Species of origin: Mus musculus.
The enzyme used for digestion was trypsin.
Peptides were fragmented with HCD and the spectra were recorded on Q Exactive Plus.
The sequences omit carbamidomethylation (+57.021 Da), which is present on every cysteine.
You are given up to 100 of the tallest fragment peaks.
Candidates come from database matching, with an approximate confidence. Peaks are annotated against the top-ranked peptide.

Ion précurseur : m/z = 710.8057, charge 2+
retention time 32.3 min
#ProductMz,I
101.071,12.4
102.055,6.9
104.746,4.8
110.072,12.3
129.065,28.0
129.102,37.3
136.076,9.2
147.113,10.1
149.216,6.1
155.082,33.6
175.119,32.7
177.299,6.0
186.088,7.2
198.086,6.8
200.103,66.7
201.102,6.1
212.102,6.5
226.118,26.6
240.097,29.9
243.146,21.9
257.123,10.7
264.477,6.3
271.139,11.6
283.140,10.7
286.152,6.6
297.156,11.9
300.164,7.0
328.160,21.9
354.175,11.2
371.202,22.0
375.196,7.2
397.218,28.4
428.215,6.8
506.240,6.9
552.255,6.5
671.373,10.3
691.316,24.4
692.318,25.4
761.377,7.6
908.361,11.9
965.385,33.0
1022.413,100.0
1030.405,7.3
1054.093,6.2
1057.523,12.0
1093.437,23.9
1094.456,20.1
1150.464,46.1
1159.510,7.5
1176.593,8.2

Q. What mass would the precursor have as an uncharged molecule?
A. Mass (neutral) 1419.597 Da, computed as (m/z − 1.00728) × 2.

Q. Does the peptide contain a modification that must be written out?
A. The answer is no.

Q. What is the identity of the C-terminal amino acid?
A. Arginine [R].

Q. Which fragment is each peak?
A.
m/z 175.119: y1
m/z 375.196: y3
m/z 506.240: y4
m/z 691.316: y7
m/z 908.361: y9
m/z 965.385: y10
m/z 1022.413: y11
m/z 1093.437: y12
m/z 1150.464: y13
m/z 129.065: b2
m/z 200.103: b3
m/z 271.139: b4
m/z 328.160: b5
m/z 286.152: y2-H2O
m/z 552.255: b9-H2O
m/z 101.071: a2
m/z 243.146: a4
m/z 300.164: a5
m/z 186.088: internal GAG
m/z 257.123: internal GAAG
m/z 102.055: immonium E

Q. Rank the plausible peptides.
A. AGAAGAGGGCGGAMAER, 99%

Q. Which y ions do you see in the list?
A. y1, y3, y4, y7, y9, y10, y11, y12 and y13.

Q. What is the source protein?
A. Isoform 3 of Echinoderm microtubule-associated protein-like 2 (Eml2, Q7TNG5-3), residues 15 to 31.

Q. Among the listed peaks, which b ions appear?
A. b2, b3, b4 and b5.